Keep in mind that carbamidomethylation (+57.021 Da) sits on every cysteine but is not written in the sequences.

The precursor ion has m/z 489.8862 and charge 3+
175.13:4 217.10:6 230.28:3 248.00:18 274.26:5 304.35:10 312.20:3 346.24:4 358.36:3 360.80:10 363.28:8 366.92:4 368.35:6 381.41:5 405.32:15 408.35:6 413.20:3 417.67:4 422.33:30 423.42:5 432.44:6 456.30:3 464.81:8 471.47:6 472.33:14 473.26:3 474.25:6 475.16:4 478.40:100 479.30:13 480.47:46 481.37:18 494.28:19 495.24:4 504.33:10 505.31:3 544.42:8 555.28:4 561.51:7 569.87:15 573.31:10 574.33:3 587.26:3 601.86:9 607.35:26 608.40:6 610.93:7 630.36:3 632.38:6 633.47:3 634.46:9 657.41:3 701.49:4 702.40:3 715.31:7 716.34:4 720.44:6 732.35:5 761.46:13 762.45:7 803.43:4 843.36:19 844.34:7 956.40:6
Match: EAECDKQLMDTK
Chance of being right: 99%
Close rivals: n/a
Elemental formula: C58H98N16O24S2; Error: -0.9 ppm; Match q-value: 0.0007; Measured neutral mass: 1466.637 Da; Order not fixed by the main ion series: E1-A2, C4-D5, T11-K12
Fragment matches:
175.13 4 none
217.10 6 none
230.28 3 y2-18
248.00 18 y2 or y4(2+)
274.26 5 none
304.35 10 y5(2+)
312.20 3 b3-18
346.24 4 y3-17
358.36 3 none
360.80 10 none
363.28 8 y3
366.92 4 none
368.35 6 y6(2+)
381.41 5 none
405.32 15 none
408.35 6 none
413.20 3 none
417.67 4 none
422.33 30 b7-18(2+)
423.42 5 none
432.44 6 y7(2+)
456.30 3 none
464.81 8 none
471.47 6 none
472.33 14 b4-18
473.26 3 b4-18 isotope
474.25 6 none
475.16 4 none
478.40 100 none
479.30 13 none
480.47 46 none
481.37 18 none
494.28 19 y4
495.24 4 y4 isotope
504.33 10 none
505.31 3 none
544.42 8 none
555.28 4 none
561.51 7 none
569.87 15 y9(2+)
573.31 10 none
574.33 3 none
587.26 3 b5-18
601.86 9 b10-18(2+)
607.35 26 y5
608.40 6 y5 isotope
610.93 7 b10(2+)
630.36 3 none
632.38 6 none
633.47 3 none
634.46 9 y10(2+)
657.41 3 none
701.49 4 none
702.40 3 none
715.31 7 none
716.34 4 none
720.44 6 none
732.35 5 none
761.46 13 none
762.45 7 none
803.43 4 none
843.36 19 b7-18
844.34 7 b7-18 isotope
956.40 6 none

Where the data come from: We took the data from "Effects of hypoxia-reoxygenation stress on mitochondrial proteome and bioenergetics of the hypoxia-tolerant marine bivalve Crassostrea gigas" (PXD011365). Sample source (organism): Magallana gigas. Sample details: material: gill mitochondria; extract: phosphoprotein-enriched mitochondrial proteins. The protein sample was treated with trypsin for digestion. The fragment scans are low resolution (about ±0.5 m/z).